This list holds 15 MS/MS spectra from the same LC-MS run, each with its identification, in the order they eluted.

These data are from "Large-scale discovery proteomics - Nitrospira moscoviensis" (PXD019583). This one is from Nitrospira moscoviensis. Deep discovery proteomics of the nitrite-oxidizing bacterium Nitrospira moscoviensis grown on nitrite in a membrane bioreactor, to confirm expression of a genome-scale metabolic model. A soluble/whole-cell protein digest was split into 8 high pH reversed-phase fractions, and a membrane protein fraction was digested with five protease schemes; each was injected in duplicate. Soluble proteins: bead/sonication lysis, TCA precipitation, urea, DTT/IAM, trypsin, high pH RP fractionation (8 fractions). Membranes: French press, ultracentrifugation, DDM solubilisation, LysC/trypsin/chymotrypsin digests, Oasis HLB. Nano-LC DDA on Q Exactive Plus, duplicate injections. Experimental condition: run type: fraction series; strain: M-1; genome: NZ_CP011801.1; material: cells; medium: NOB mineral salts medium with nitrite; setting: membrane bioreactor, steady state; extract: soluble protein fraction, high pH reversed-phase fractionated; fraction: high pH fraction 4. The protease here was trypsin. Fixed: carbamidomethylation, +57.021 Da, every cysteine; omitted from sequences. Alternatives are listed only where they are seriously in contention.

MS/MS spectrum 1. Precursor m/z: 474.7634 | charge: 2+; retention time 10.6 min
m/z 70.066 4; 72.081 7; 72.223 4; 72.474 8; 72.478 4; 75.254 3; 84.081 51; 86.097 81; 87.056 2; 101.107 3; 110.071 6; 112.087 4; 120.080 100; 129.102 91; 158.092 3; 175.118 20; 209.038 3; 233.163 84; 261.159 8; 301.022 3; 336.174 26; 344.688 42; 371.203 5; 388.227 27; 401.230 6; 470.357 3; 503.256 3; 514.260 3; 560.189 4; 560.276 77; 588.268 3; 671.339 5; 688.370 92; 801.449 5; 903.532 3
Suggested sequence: FIKGDNVR 99%
Fragment ions: 175.118 (y1), 388.227 (y3), 503.256 (y4), 560.276 (y5), 688.370 (y6), 344.688 (y6^2+), 801.449 (y7), 401.230 (y7^2+), 261.159 (b2), 158.092 (y1-NH3), 371.203 (y3-NH3), 671.339 (y6-NH3), 336.174 (y6-NH3^2+), 233.163 (a2), 72.081 (imm V), 84.081 (imm K-NH3), 86.097 (imm L/I), 87.056 (imm N), 101.107 (imm K), 112.087 (imm R-NH3), 120.080 (imm F)

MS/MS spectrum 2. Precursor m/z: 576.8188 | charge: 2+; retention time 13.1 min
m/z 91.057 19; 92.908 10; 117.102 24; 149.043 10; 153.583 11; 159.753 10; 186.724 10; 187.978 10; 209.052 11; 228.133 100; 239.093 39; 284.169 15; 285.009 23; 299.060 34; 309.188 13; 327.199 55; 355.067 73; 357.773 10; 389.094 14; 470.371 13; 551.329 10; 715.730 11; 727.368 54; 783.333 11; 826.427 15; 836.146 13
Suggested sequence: VQVVPGTSTHK 90%
Fragment ions: 284.169 (y2), 727.368 (y7), 826.427 (y8), 228.133 (b2), 327.199 (b3), 309.188 (b3-H2O)

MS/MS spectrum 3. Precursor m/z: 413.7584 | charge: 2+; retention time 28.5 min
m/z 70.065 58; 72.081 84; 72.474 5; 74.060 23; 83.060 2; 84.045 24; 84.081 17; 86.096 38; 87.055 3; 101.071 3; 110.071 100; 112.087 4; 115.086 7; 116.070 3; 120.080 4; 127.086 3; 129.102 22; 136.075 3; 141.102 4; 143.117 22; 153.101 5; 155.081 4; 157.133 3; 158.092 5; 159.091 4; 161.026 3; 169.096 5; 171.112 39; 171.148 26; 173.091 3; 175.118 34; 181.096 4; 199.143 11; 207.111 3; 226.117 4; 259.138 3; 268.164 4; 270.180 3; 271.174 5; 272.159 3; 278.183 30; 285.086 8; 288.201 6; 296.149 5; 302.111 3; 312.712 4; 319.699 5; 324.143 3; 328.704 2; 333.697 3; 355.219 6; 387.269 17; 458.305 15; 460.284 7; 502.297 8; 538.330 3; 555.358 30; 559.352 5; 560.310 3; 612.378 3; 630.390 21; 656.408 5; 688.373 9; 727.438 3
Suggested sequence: VATPAVLR 99%
Fragment ions: 175.118 (y1), 288.201 (y2), 387.269 (y3), 458.305 (y4), 555.358 (y5), 278.183 (y5^2+), 656.408 (y6), 328.704 (y6^2+), 727.438 (y7), 171.112 (b2), 272.159 (b3), 158.092 (y1-NH3), 271.174 (y2-NH3), 538.330 (y5-NH3), 319.699 (y6-H2O^2+), 355.219 (y7-H2O^2+), 153.101 (b2-H2O), 143.117 (a2), 141.102 (int PA-CO), 155.081 (int AT-H2O), 169.096 (int PA), 173.091 (int AT), 268.164 (int PAV), 70.065 (imm P), 72.081 (imm V), 74.060 (imm T), 86.096 (imm L/I), 112.087 (imm R-NH3)

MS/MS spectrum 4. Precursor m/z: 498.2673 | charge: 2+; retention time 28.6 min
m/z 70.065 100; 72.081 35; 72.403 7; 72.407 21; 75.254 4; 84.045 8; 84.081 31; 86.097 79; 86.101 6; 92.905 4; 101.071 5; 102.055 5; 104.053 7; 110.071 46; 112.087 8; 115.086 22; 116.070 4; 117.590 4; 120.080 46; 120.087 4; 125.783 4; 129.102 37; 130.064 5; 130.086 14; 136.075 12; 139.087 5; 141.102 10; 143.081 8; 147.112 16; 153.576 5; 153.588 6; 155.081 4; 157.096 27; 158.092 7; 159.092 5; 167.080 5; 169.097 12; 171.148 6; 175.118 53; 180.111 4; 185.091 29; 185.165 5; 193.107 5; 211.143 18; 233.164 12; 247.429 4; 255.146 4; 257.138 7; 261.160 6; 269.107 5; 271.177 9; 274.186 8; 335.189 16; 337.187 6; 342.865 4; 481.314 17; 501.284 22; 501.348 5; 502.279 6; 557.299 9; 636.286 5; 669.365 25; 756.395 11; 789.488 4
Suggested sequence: AAPSPAPAWK 99%
Fragment ions: 147.112 (y1), 501.284 (y4), 669.365 (y6), 335.189 (y6^2+), 756.395 (y7), 143.081 (b2), 129.102 (y1-H2O), 130.086 (y1-NH3), 115.086 (a2), 337.187 (int PAPA), 70.065 (imm P), 84.081 (imm K-NH3), 159.092 (imm W)

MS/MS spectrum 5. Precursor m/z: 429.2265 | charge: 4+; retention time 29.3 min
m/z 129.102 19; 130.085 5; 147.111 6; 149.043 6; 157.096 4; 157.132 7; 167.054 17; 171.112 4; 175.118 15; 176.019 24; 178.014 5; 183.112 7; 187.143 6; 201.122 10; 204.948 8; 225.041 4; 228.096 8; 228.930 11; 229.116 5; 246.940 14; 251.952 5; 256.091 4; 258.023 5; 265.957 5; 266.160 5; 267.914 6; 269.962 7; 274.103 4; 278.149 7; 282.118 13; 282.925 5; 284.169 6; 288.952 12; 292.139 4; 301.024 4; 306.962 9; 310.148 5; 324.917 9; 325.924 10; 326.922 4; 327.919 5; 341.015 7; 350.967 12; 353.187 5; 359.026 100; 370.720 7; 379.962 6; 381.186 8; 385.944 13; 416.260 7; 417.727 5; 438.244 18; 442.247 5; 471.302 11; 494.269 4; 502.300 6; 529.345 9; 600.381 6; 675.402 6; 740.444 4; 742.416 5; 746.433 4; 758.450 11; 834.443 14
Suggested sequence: LDGTLGSHVPPTTPGHK 90%
Fragment ions: 147.111 (y1), 284.169 (y2), 438.244 (y4), 834.443 (y8), 417.727 (y8^2+), 229.116 (b2), 129.102 (y1-H2O), 130.085 (y1-NH3), 266.160 (y2-H2O), 201.122 (a2)

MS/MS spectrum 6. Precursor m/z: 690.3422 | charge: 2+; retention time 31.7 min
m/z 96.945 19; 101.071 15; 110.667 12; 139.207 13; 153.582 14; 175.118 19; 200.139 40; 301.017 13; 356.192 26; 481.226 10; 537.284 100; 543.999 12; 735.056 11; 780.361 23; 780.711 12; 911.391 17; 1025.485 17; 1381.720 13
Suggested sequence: NLQLMAGDPHQR 90%
Fragment ions: 175.118 (y1), 537.284 (y4), 780.361 (y7), 356.192 (b3), 200.139 (a2), 101.071 (imm Q)

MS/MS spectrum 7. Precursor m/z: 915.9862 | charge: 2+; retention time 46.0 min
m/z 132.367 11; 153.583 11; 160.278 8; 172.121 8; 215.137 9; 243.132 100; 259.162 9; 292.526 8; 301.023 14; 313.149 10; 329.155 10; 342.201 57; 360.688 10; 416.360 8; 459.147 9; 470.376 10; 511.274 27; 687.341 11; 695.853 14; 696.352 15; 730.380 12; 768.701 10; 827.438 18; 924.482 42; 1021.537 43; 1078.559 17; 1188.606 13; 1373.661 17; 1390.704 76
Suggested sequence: LEVVPTNGPPPPASQATR 90%
Fragment ions: 730.380 (y7), 827.438 (y8), 924.482 (y9), 1021.537 (y10), 511.274 (y10^2+), 1078.559 (y11), 1390.704 (y14), 695.853 (y14^2+), 243.132 (b2), 342.201 (b3), 1373.661 (y14-NH3), 687.341 (y14-NH3^2+), 215.137 (a2), 313.149 (int PTN), 696.352 (y14^2+ isotope)

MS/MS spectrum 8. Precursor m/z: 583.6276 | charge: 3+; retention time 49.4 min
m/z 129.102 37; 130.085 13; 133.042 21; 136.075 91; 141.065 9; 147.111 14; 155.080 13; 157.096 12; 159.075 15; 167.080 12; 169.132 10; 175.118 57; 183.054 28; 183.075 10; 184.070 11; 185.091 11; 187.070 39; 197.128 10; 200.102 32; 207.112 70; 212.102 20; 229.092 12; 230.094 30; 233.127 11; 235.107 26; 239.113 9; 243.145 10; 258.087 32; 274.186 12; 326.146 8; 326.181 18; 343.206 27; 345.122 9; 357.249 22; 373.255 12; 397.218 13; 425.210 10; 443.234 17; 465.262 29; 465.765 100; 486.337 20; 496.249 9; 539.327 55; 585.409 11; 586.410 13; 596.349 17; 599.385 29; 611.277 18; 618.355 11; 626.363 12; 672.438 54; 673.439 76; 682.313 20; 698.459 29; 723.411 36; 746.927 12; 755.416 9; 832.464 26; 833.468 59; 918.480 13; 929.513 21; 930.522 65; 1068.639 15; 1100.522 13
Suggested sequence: AQLGPNVADCPSPVPAR 90%
Fragment ions: 175.118 (y1), 343.206 (y3), 539.327 (y5), 626.363 (y6), 723.411 (y7), 200.102 (b2), 326.181 (y3-NH3), 183.075 (b2-NH3), 133.042 (imm C(cam))
Likely also present: YAPCSVLVVR/2 at m/z 582.31, with 235.107 (b2), 274.186 (y2), 373.255 (y3), 486.337 (y4), 585.409 (y5), 672.438 (y6), 832.464 (y7), 929.513 (y8)

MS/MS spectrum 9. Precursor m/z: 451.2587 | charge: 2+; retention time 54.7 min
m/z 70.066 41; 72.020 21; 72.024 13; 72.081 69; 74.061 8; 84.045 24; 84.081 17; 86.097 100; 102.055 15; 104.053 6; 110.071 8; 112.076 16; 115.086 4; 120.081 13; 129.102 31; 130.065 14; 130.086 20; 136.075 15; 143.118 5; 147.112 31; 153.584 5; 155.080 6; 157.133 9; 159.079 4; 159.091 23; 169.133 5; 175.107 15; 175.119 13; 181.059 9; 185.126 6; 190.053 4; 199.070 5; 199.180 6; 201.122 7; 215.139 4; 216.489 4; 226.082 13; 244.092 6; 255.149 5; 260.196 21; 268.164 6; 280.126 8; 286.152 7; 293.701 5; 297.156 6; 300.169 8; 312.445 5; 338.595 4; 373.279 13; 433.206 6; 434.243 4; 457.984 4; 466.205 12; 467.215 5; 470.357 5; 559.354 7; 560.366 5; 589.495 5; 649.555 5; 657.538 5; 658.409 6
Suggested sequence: ENVWLLK 99%
Fragment ions: 147.112 (y1), 260.196 (y2), 373.279 (y3), 559.354 (y4), 244.092 (b2), 129.102 (y1-H2O), 130.086 (y1-NH3), 226.082 (b2-H2O), 102.055 (a1), 286.152 (int VW), 300.169 (int WL), 72.081 (imm V), 84.045 (imm E-H2O), 84.081 (imm K-NH3), 86.097 (imm L/I), 159.091 (imm W)

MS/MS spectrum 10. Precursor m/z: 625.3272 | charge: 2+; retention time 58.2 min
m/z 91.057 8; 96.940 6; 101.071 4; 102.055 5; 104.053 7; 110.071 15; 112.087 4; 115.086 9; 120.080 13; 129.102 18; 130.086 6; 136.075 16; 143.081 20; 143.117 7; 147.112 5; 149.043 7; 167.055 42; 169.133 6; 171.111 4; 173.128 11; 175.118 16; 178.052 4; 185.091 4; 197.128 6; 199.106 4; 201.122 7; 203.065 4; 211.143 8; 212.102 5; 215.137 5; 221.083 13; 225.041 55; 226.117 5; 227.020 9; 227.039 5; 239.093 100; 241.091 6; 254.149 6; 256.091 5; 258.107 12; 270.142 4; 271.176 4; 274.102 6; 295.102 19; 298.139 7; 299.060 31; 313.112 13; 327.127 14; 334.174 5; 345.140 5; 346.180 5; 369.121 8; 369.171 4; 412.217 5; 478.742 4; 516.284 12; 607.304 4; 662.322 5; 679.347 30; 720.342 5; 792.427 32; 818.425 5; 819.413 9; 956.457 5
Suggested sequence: AADSILYGLNGR 99%
Fragment ions: 175.118 (y1), 346.180 (y3), 516.284 (y5), 679.347 (y6), 792.427 (y7), 143.081 (b2), 258.107 (b3), 345.140 (b4), 662.322 (y6-NH3), 327.127 (b4-H2O), 115.086 (a2), 256.091 (int ADS-H2O), 274.102 (int ADS), 334.174 (int LYG), 112.087 (imm R-NH3), 136.075 (imm Y)

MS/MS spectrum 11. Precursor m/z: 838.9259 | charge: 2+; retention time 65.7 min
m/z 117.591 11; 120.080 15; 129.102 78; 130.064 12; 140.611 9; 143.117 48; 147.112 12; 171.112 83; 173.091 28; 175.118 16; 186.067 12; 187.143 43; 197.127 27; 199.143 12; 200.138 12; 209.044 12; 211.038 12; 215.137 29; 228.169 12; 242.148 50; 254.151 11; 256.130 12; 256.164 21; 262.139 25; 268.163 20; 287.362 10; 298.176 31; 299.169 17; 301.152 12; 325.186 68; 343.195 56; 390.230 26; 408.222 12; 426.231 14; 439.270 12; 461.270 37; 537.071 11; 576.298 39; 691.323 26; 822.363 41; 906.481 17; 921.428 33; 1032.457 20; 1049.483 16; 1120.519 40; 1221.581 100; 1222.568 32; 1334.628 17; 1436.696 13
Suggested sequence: GLATITAQVMDDAKDK 99%
Fragment ions: 147.112 (y1), 262.139 (y2), 390.230 (y3), 461.270 (y4), 576.298 (y5), 691.323 (y6), 822.363 (y7), 921.428 (y8), 1049.483 (y9), 1120.519 (y10), 1221.581 (y11), 171.112 (b2), 242.148 (b3), 343.195 (b4), 129.102 (y1-H2O), 1032.457 (y9-NH3), 325.186 (b4-H2O), 143.117 (a2), 173.091 (int AT), 187.143 (int TI-CO), 197.127 (int TI-H2O), 200.138 (int AK), 215.137 (int TI), 299.169 (int AQV)

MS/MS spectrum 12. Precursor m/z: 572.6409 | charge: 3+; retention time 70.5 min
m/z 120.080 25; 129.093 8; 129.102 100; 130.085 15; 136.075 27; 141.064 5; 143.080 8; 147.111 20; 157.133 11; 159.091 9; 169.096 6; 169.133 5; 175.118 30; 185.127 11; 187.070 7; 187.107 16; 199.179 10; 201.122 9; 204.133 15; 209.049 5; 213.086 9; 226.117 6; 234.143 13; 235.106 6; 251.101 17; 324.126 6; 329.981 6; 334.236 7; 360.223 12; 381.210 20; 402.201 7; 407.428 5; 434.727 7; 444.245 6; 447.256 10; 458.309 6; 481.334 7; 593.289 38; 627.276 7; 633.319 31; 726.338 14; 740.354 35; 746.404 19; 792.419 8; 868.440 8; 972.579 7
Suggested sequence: AAQSDATVLLLGESGVGK 90%
Fragment ions: 147.111 (y1), 204.133 (y2), 360.223 (y4), 447.256 (y5), 633.319 (y7), 746.404 (y8), 972.579 (y10), 143.080 (b2), 129.102 (y1-H2O), 130.085 (y1-NH3), 187.107 (y2-NH3), 627.276 (b7-H2O), 726.338 (b8-H2O)

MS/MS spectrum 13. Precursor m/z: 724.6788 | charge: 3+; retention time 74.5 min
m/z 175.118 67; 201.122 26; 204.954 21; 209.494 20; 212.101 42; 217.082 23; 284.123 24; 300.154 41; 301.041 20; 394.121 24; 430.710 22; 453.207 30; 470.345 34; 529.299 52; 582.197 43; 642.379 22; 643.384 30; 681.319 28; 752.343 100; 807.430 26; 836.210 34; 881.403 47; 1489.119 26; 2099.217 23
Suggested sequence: GLTIHAVDCPNLEALDYDR 90%
Fragment ions: 175.118 (y1), 453.207 (y3), 681.319 (y5), 752.343 (y6), 881.403 (y7), 807.430 (b8), 300.154 (int ALD), 394.121 (int DYD)

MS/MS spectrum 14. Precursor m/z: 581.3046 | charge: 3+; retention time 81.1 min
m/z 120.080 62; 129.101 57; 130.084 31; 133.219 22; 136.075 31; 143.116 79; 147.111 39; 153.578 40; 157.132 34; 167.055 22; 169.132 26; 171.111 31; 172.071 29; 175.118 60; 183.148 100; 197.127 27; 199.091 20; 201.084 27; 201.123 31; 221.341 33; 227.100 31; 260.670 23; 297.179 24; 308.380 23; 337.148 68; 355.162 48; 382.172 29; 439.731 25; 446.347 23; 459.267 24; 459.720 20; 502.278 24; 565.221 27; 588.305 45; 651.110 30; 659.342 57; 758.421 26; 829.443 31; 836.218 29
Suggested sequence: GIVGQDLTEAVAEQVGR 90%
Fragment ions: 175.118 (y1), 459.267 (y4), 588.305 (y5), 659.342 (y6), 829.443 (y8), 171.111 (b2), 143.116 (a2)

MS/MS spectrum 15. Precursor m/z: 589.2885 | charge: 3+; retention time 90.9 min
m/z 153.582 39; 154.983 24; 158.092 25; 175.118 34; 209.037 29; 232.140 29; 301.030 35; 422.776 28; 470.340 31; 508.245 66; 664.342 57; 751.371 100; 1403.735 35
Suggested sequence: QESDTVEILSGVFEGR 90%
Fragment ions: 175.118 (y1), 232.140 (y2), 508.245 (y4), 664.342 (y6), 751.371 (y7), 158.092 (y1-NH3), 1403.735 (y13-H2O)